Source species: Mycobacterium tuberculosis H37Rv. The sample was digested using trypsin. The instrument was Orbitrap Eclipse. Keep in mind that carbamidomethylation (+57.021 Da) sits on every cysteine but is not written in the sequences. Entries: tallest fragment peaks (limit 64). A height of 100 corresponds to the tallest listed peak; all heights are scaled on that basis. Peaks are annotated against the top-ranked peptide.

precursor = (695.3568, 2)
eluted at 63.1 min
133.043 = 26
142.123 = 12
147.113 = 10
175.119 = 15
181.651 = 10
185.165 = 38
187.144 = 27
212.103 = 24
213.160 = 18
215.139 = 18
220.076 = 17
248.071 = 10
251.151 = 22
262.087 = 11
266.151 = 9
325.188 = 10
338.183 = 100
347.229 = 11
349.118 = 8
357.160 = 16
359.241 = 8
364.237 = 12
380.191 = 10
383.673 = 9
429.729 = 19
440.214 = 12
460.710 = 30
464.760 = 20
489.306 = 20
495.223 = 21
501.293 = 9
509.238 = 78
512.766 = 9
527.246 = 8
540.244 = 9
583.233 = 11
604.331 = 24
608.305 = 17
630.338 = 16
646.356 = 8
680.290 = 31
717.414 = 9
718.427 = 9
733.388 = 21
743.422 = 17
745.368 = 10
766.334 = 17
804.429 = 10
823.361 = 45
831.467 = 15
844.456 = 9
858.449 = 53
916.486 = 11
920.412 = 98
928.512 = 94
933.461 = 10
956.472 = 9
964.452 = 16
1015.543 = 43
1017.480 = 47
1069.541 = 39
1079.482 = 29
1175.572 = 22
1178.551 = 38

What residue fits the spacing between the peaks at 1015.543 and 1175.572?
For a gap of 160.029, the match is cysteine (C) with carbamidomethylation, with residue mass 160.031.

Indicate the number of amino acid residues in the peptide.
Residues: 13.

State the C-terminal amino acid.
K, lysine.

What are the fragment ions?
y1	147.113
y3	347.229
y5	489.306
y6	604.331
y7	717.414
y8	831.467
y9	928.512
y9^2	464.760
y10	1015.543
y11	1175.572
b2	215.139
b3-18	357.160
a2	187.144
internal-PNI	325.188
internal-TCS	349.118
internal-PNID	440.214
imm(C(cam))	133.043

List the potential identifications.
LTCSPNIDAASLK
Reliability: firm
Likely co-fragmented peptide: IHLHELDPNPPGPESDYR [z=3] - y1 175.119, b2 251.151, y2 338.183, b3 364.237, b4 501.293, y4 540.244, b5 630.338, b6 743.422, y6 766.334, y7 823.361, b7 858.449, y8 920.412, b9 1069.541